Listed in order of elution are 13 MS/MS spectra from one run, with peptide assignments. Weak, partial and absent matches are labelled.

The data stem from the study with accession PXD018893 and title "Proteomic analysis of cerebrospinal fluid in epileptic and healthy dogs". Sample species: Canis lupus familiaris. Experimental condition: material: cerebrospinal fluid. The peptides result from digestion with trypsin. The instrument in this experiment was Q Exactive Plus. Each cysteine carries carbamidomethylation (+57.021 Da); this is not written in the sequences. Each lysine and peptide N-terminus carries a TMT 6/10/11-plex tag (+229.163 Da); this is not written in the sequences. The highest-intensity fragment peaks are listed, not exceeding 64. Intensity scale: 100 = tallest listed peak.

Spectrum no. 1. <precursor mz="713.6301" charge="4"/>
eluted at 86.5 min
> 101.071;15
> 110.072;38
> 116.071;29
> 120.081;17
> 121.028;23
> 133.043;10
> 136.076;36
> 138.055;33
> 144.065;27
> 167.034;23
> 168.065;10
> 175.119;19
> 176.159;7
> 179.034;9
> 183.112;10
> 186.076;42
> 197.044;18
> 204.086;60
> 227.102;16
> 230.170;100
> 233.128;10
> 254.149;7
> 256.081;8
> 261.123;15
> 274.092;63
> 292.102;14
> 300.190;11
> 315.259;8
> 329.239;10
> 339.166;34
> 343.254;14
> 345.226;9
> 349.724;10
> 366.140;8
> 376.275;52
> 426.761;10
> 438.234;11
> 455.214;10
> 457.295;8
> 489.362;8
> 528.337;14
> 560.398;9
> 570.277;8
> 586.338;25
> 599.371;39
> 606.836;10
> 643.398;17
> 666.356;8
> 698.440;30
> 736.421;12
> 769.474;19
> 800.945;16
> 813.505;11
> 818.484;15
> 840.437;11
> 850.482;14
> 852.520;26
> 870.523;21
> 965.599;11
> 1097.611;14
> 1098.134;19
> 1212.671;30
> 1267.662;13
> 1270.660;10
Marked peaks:
* 116.07 = y1
* 570.28 = y5
* 1212.67 = y9
* 606.84 = y9 2+
* 329.24 = b1
* 457.30 = b2
* 528.34 = b3
* 599.37 = b4
* 698.44 = b5
* 769.47 = b6
* 870.52 = b7
* 813.51 = b12 2+
* 227.10 = y2-H2O
* 455.21 = y4-H2O
* 1097.61 = y8-H2O
* 852.52 = b7-H2O
* 965.60 = b8-H2O
* 138.06 = ox HexNAc fragment
* 144.07 = ox HexNAc fragment
* 168.07 = ox HexNAc-2H2O
* 186.08 = ox HexNAc-H2O
* 204.09 = ox HexNAc
* 274.09 = ox NeuAc-H2O
* 292.10 = ox NeuAc
* 366.14 = ox HexHexNAc
* 1098.13 = Y0 2+
* 643.40 = PTSK internal
* 101.07 = immonium Q
* 230.17 = cleaved tag
Putative peptide: VQAAVATIPTSKPVEEP with O-linked sugar of composition HexNAc1Hex1NeuAc1 (+656.228 Da) (unlocalised) (confidence 90%)

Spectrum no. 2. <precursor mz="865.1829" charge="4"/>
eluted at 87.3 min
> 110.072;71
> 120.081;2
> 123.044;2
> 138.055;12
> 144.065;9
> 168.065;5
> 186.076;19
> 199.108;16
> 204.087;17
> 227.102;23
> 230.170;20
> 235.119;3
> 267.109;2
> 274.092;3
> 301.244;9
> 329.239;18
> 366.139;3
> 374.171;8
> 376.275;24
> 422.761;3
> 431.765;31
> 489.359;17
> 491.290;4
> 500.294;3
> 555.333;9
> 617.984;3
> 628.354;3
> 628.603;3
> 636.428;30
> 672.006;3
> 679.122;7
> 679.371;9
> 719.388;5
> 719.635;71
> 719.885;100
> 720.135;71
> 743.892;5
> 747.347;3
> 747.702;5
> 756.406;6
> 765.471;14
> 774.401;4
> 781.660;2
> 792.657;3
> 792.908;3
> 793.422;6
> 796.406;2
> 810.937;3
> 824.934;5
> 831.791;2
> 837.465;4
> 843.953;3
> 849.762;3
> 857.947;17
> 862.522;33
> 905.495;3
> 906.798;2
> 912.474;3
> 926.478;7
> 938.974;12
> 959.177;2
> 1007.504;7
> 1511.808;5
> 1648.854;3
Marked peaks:
* 376.28 = y1
* 489.36 = y2
* 636.43 = y3
* 765.47 = y4
* 862.52 = y5
* 431.77 = y5 2+
* 500.29 = y6 2+
* 329.24 = b1
* 555.33 = b3
* 1511.81 = b12
* 756.41 = b12 2+
* 1648.85 = b13
* 824.93 = b13 2+
* 422.76 = y5-H2O 2+
* 491.29 = y6-H2O 2+
* 301.24 = a1
* 138.06 = ox HexNAc fragment
* 144.07 = ox HexNAc fragment
* 168.07 = ox HexNAc-2H2O
* 186.08 = ox HexNAc-H2O
* 204.09 = ox HexNAc
* 274.09 = ox NeuAc-H2O
* 366.14 = ox HexHexNAc
* 628.35 = Y0 4+
* 679.12 = Y1 4+
* 837.47 = Y0 3+
* 199.11 = PE-CO internal
* 227.10 = PE internal
* 235.12 = HP internal
* 267.11 = EH internal
* 374.17 = PEF internal
* 110.07 = immonium H
* 120.08 = immonium F
* 230.17 = cleaved tag
* 628.60 = Y0 4+ 13C
* 679.37 = Y1 4+ 13C
Putative peptide: VPEARPSSMVVEHPEFLK and O-linked sugar of composition HexNAc1Hex1NeuAc2 (+947.323 Da), position not fixed by the fragments (confidence 90%)

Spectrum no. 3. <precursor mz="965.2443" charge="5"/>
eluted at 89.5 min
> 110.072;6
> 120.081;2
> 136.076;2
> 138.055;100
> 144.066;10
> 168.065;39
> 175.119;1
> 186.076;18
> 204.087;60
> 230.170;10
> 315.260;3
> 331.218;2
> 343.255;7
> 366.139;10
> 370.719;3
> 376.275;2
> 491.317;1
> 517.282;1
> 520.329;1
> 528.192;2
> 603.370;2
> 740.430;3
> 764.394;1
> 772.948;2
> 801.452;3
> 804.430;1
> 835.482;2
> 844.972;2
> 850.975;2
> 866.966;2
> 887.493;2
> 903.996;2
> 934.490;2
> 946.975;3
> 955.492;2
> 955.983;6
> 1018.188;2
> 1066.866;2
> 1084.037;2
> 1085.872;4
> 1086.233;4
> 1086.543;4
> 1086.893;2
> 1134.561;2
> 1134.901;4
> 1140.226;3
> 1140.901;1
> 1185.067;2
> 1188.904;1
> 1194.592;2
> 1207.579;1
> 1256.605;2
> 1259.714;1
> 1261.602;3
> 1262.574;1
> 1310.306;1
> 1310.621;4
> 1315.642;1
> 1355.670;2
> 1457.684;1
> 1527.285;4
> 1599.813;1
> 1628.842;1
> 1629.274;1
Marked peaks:
* 376.28 = y1
* 343.26 = b1
* 603.37 = b3
* 740.43 = b4
* 370.72 = b4 2+
* 887.49 = b5
* 315.26 = a1
* 138.06 = ox HexNAc fragment
* 144.07 = ox HexNAc fragment
* 168.07 = ox HexNAc-2H2O
* 186.08 = ox HexNAc-H2O
* 204.09 = ox HexNAc
* 366.14 = ox HexHexNAc
* 528.19 = ox Hex2HexNAc
* 1018.19 = Y1 3+
* 1066.87 = Y1+Fuc 3+
* 1085.87 = Y2 3+
* 1134.56 = Y2+Fuc 3+
* 110.07 = immonium H
* 120.08 = immonium F
* 136.08 = immonium Y
* 230.17 = cleaved tag
* 1134.90 = Y2+Fuc 3+ 13C
Putative peptide: IPYHFPIEFPEEDN(+1971.72)RTVCK picked at isotope +1 (confidence 90%)

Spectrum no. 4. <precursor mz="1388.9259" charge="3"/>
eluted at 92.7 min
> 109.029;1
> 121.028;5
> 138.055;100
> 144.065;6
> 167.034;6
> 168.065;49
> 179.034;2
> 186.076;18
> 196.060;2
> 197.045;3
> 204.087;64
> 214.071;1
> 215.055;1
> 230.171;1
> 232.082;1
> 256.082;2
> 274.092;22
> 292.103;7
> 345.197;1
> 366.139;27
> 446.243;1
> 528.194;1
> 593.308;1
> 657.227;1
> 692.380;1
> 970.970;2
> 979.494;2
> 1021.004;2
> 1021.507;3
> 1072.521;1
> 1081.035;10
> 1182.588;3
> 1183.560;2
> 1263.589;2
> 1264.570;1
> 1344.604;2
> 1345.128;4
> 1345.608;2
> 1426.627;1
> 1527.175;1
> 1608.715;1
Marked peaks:
* 345.20 = b1
* 446.24 = b2
* 593.31 = b3
* 692.38 = b4
* 138.06 = ox HexNAc fragment
* 144.07 = ox HexNAc fragment
* 168.07 = ox HexNAc-2H2O
* 186.08 = ox HexNAc-H2O
* 204.09 = ox HexNAc
* 274.09 = ox NeuAc-H2O
* 292.10 = ox NeuAc
* 366.14 = ox HexHexNAc
* 528.19 = ox Hex2HexNAc
* 657.23 = ox HexHexNAcNeuAc
* 979.49 = Y0 2+
* 1081.04 = Y1 2+
* 1182.59 = Y2 2+
* 1263.59 = Y3 2+
* 1344.60 = Y4 2+
* 230.17 = cleaved tag
Putative peptide: DTFVN(+2204.77)ASQSLYGSSPR picked at isotope +2 (confidence 90%)

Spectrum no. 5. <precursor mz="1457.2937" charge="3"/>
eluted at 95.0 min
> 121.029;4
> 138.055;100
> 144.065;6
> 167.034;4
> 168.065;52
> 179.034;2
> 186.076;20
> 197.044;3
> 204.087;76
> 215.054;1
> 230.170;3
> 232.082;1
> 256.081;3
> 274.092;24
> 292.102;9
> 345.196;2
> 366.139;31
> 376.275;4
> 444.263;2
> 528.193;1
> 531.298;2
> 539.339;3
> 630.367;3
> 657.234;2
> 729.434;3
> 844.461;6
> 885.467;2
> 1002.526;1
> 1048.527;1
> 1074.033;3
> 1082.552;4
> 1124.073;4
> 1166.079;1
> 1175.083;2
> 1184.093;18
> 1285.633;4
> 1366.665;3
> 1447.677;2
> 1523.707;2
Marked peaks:
* 376.28 = y1
* 539.34 = y2
* 885.47 = y5
* 1048.53 = y6
* 345.20 = b1
* 444.26 = b2
* 531.30 = b3
* 630.37 = b4
* 729.43 = b5
* 844.46 = b6
* 1002.53 = b8
* 1366.67 = b11
* 138.06 = ox HexNAc fragment
* 144.07 = ox HexNAc fragment
* 168.07 = ox HexNAc-2H2O
* 186.08 = ox HexNAc-H2O
* 204.09 = ox HexNAc
* 274.09 = ox NeuAc-H2O
* 292.10 = ox NeuAc
* 366.14 = ox HexHexNAc
* 528.19 = ox Hex2HexNAc
* 657.23 = ox HexHexNAcNeuAc
* 1082.55 = Y0 2+
* 1184.09 = Y1 2+
* 1285.63 = Y2 2+
* 1447.68 = Y4 2+
* 230.17 = cleaved tag
Putative peptide: DVSVVDSAN(+2204.77)YSCVYK picked at isotope +1 (confidence 90%)

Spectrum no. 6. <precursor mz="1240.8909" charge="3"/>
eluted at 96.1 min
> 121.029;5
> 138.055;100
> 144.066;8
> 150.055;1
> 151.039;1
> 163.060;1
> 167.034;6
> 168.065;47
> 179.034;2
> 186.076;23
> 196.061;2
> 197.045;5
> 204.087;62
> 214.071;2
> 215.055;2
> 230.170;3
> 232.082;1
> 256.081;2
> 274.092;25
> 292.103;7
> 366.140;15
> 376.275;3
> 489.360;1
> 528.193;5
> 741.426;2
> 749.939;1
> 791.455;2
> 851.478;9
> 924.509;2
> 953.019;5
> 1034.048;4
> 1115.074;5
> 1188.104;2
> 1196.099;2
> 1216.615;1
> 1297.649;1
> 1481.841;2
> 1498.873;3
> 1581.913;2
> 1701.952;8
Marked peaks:
* 376.28 = y1
* 489.36 = y2
* 138.06 = ox HexNAc fragment
* 144.07 = ox HexNAc fragment
* 168.07 = ox HexNAc-2H2O
* 186.08 = ox HexNAc-H2O
* 204.09 = ox HexNAc
* 274.09 = ox NeuAc-H2O
* 292.10 = ox NeuAc
* 366.14 = ox HexHexNAc
* 528.19 = ox Hex2HexNAc
* 749.94 = Y0 2+
* 851.48 = Y1 2+
* 924.51 = Y1+Fuc 2+
* 953.02 = Y2 2+
* 1034.05 = Y3 2+
* 1115.07 = Y4 2+
* 1196.10 = Y5 2+
* 1498.87 = Y0
* 1701.95 = Y1
* 230.17 = cleaved tag
Putative peptide: MFN(+2221.79)TSSLLK (confidence 90%)

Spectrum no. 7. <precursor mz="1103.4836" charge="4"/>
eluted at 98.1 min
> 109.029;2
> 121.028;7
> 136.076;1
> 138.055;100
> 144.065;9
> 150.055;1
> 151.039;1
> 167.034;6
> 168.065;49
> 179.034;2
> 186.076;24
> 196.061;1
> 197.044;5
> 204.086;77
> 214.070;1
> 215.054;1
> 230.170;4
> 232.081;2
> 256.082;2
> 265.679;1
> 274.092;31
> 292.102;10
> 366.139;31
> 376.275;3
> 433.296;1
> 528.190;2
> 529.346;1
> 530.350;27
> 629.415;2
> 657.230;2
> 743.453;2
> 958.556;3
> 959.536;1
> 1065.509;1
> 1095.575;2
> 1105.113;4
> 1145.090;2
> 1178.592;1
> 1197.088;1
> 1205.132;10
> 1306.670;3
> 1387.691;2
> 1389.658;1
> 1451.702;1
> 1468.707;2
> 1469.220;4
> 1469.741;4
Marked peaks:
* 376.28 = y1
* 433.30 = y2
* 530.35 = y3
* 265.68 = y3 2+
* 629.42 = y4
* 743.45 = y5
* 958.56 = y8
* 138.06 = ox HexNAc fragment
* 144.07 = ox HexNAc fragment
* 168.07 = ox HexNAc-2H2O
* 186.08 = ox HexNAc-H2O
* 204.09 = ox HexNAc
* 274.09 = ox NeuAc-H2O
* 292.10 = ox NeuAc
* 366.14 = ox HexHexNAc
* 528.19 = ox Hex2HexNAc
* 657.23 = ox HexHexNAcNeuAc
* 1205.13 = Y1 2+
* 1306.67 = Y2 2+
* 1387.69 = Y3 2+
* 1468.71 = Y4 2+
* 230.17 = cleaved tag
* 1469.22 = Y4 2+ 13C
Putative peptide: NSSLCALCIGSANVPGK plus an N-glycan near 2205 Da; its composition is open (confidence 90%)

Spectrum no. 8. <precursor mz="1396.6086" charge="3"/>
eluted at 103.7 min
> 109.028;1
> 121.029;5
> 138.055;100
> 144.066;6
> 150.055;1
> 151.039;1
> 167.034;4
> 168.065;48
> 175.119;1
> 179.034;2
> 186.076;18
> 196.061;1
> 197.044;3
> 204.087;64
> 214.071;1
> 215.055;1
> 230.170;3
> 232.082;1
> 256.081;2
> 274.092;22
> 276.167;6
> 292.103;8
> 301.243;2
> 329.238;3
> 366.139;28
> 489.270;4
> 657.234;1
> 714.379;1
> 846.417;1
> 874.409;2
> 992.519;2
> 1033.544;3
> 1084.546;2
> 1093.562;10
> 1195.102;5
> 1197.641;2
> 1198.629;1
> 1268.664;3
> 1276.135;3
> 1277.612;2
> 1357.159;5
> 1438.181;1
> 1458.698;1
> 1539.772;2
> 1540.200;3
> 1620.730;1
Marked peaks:
* 175.12 = y1
* 276.17 = y2
* 329.24 = b1
* 489.27 = b2
* 714.38 = b4
* 874.41 = b5
* 1084.55 = b7
* 1197.64 = b8
* 1268.66 = b9
* 301.24 = a1
* 846.42 = a5
* 138.06 = ox HexNAc fragment
* 144.07 = ox HexNAc fragment
* 168.07 = ox HexNAc-2H2O
* 186.08 = ox HexNAc-H2O
* 204.09 = ox HexNAc
* 274.09 = ox NeuAc-H2O
* 292.10 = ox NeuAc
* 366.14 = ox HexHexNAc
* 657.23 = ox HexHexNAcNeuAc
* 1093.56 = Y1 2+
* 1195.10 = Y2 2+
* 1276.14 = Y3 2+
* 1357.16 = Y4 2+
* 1438.18 = Y5 2+
* 230.17 = cleaved tag
Putative peptide: VCPQCPLLAPLN(+2204.77)DTR (confidence 90%)

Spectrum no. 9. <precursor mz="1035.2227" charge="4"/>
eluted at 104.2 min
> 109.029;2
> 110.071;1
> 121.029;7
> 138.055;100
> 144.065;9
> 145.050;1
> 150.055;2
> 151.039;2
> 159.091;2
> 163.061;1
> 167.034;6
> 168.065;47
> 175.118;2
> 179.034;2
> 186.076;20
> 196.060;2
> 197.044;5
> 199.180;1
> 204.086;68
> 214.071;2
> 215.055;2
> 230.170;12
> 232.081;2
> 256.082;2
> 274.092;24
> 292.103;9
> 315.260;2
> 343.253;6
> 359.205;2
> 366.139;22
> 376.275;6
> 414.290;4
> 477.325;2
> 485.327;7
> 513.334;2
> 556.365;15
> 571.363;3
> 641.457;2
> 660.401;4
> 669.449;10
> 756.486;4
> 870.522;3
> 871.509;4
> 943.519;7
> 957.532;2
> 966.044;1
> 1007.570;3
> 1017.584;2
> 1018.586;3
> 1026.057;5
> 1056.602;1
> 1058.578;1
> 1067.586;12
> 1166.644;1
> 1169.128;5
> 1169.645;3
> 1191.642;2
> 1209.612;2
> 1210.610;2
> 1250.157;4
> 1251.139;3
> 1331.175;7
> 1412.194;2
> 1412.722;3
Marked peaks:
* 376.28 = y1
* 513.33 = y2
* 660.40 = y3
* 943.52 = y6
* 1056.60 = y7
* 138.06 = ox HexNAc fragment
* 144.07 = ox HexNAc fragment
* 168.07 = ox HexNAc-2H2O
* 186.08 = ox HexNAc-H2O
* 204.09 = ox HexNAc
* 274.09 = ox NeuAc-H2O
* 292.10 = ox NeuAc
* 366.14 = ox HexHexNAc
* 966.04 = Y0 2+
* 1067.59 = Y1 2+
* 1169.13 = Y2 2+
* 1250.16 = Y3 2+
* 1331.18 = Y4 2+
* 1412.19 = Y5 2+
* 110.07 = immonium H
* 230.17 = cleaved tag
Putative peptide: N(+2204.77)LSMSLLPADFHK picked at isotope +2 (confidence 90%)

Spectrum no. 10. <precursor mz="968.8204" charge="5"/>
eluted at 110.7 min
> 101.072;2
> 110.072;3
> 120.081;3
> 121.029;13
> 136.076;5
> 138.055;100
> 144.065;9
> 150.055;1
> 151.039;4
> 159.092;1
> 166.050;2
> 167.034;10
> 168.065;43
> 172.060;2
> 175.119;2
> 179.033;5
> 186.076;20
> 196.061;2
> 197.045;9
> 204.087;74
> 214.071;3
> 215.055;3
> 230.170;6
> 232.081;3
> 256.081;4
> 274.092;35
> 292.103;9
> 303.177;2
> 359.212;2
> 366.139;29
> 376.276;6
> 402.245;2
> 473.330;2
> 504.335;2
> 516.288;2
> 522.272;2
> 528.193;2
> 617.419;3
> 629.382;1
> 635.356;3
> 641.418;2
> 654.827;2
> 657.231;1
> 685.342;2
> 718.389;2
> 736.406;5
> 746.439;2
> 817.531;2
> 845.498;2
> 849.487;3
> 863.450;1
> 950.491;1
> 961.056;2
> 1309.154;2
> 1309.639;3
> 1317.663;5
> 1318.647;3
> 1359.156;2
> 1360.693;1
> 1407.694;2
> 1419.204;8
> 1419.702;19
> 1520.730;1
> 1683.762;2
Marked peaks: no assignments
Putative peptide: no peptide assigned

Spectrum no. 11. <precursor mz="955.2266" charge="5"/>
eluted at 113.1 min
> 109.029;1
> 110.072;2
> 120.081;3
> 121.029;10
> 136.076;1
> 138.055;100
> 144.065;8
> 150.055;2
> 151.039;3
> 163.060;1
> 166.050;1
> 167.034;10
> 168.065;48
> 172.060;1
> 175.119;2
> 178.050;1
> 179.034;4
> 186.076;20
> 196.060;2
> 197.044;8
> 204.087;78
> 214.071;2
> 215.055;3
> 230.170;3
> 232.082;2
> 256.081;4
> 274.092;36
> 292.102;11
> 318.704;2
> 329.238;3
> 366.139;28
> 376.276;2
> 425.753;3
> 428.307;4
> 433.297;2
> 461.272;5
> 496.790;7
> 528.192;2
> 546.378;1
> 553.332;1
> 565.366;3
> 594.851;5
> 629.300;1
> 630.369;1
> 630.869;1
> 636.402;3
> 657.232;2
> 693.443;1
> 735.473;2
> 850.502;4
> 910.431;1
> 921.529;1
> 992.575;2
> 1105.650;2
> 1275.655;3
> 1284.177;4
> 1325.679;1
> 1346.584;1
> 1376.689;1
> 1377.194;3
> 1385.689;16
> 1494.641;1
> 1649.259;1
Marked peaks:
* 175.12 = y1
* 629.30 = y5
* 329.24 = b1
* 428.31 = b2
* 565.37 = b3
* 636.40 = b4
* 318.70 = b4 2+
* 735.47 = b5
* 850.50 = b6
* 425.75 = b6 2+
* 921.53 = b7
* 461.27 = b7 2+
* 992.58 = b8
* 496.79 = b8 2+
* 1105.65 = b9
* 553.33 = b9 2+
* 594.85 = b10-H2O 2+
* 630.37 = b11-H2O 2+
* 138.06 = ox HexNAc fragment
* 144.07 = ox HexNAc fragment
* 168.07 = ox HexNAc-2H2O
* 186.08 = ox HexNAc-H2O
* 204.09 = ox HexNAc
* 274.09 = ox NeuAc-H2O
* 292.10 = ox NeuAc
* 366.14 = ox HexHexNAc
* 528.19 = ox Hex2HexNAc
* 657.23 = ox HexHexNAcNeuAc
* 1284.18 = Y0 2+
* 1385.69 = Y1 2+
* 110.07 = immonium H
* 120.08 = immonium F
* 136.08 = immonium Y
* 230.17 = cleaved tag
* 630.87 = b11-H2O 2+ 13C
Putative peptide: VVHAVDAALTAFNAQSN(+2204.77)GSYFR (confidence 90%)

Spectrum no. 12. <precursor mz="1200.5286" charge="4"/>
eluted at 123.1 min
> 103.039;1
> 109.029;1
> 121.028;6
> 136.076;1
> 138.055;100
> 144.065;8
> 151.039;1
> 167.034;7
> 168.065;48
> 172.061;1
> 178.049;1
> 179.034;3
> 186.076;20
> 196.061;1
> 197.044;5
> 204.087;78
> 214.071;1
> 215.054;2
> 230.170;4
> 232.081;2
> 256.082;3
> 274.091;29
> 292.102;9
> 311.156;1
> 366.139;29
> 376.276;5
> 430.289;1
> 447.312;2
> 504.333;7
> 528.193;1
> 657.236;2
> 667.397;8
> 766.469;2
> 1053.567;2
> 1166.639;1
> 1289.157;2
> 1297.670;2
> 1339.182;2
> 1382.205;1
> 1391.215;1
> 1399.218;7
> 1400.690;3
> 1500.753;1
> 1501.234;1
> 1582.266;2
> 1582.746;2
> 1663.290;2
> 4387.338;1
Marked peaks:
* 376.28 = y1
* 447.31 = y2
* 504.33 = y3
* 667.40 = y4
* 766.47 = y5
* 1053.57 = y8
* 1166.64 = y9
* 430.29 = b2
* 138.06 = ox HexNAc fragment
* 144.07 = ox HexNAc fragment
* 168.07 = ox HexNAc-2H2O
* 186.08 = ox HexNAc-H2O
* 204.09 = ox HexNAc
* 274.09 = ox NeuAc-H2O
* 292.10 = ox NeuAc
* 366.14 = ox HexHexNAc
* 528.19 = ox Hex2HexNAc
* 657.24 = ox HexHexNAcNeuAc
* 1297.67 = Y0 2+
* 1399.22 = Y1 2+
* 1500.75 = Y2 2+
* 136.08 = immonium Y
* 230.17 = cleaved tag
Putative peptide: SLTFN(+2204.77)ETYQDISEAVYGAK (confidence 90%)

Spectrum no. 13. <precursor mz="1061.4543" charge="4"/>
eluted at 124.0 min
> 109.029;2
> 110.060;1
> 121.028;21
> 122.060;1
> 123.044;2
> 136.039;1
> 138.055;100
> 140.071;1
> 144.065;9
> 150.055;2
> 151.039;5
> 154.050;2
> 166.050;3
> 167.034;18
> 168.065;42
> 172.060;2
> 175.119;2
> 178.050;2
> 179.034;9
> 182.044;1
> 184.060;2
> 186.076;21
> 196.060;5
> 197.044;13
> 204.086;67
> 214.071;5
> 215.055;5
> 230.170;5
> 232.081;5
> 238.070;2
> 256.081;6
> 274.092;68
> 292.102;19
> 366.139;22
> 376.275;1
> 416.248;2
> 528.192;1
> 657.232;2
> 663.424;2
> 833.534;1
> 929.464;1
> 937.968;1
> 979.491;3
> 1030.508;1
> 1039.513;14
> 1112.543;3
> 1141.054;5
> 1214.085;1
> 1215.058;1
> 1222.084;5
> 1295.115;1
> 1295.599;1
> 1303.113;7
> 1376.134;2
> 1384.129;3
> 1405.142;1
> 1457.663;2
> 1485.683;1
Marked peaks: no assignments
Putative peptide: unidentified